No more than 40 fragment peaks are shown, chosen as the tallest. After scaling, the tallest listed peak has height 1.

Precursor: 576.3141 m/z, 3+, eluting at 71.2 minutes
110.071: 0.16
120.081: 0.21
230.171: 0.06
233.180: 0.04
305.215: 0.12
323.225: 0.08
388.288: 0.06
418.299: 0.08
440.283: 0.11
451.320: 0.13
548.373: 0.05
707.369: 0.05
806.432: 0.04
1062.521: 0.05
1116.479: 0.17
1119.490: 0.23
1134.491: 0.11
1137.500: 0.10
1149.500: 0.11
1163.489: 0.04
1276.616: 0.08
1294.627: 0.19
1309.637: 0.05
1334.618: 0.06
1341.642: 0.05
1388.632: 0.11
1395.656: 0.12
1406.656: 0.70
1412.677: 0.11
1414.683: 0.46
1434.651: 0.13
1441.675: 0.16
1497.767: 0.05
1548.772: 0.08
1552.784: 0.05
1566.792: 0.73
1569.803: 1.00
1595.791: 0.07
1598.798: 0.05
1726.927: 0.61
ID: unidentified
Precursor neutral mass: 1725.920 Da

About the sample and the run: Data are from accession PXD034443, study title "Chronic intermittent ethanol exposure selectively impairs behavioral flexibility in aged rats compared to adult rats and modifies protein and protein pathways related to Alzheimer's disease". Sample species: Rattus norvegicus. The sample: material: hippocampus; time: aged (70 weeks old at start); tmt mix: ethanol gavage and water gavage rats; fraction: 7. For digestion, trypsin was used. Spectra from Q Exactive HF.